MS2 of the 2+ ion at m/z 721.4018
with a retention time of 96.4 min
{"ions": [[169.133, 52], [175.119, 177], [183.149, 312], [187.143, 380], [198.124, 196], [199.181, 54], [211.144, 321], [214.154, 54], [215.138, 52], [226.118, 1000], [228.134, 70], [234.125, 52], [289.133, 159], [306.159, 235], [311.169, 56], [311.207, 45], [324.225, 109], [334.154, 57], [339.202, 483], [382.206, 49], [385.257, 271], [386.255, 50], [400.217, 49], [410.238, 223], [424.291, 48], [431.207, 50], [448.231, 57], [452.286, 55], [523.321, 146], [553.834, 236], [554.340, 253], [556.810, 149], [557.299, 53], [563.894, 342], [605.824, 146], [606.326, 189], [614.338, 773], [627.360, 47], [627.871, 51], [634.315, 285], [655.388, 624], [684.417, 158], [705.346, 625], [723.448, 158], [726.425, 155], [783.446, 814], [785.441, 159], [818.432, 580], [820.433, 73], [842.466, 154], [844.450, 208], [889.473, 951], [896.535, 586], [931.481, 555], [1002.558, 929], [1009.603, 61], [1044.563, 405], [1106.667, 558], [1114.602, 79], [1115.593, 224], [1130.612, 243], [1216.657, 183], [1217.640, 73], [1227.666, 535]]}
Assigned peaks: 175.119 [y1 +R], 448.231 [y3 +C[+57.0215]L], 634.315 [y4 +W], 705.346 [y5 +A], 818.432 [y6 +I], 889.473 [y7 +A], 1002.558 [y8 +L], 1130.612 [y9 +Q], 1227.666 [y10 +P], 614.338 [y10²⁺], 215.138 [b2 +TL], 431.207 [y3-NH3], 557.299 [y9-NH3²⁺], 605.824 [y10-NH3²⁺], 187.143 [a2], 339.202 [LPQ internal], 410.238 [PQLA internal], 452.286 [LPQL internal], 523.321 [PQLAI internal], 606.326 [y10-NH3²⁺ isotope]
Possible sequences:
1. TLPQLAIAWC[+57.0215]LR (0.99)
Chemical formula: C66H108N18O16S; Error: -1.5 ppm; Bond coverage: 9 of 11

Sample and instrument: Species of origin: Homo sapiens. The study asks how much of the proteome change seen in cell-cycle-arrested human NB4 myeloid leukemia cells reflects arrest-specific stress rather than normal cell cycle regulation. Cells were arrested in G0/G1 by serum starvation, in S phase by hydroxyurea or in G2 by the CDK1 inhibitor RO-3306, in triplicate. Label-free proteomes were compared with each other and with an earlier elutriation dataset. The sample: strain: NB4; material: cells; medium: RPMI-1640; method: label-free nanoLC-MS/MS, Q Exactive, Top10 HCD. Fragmentation technique: HCD.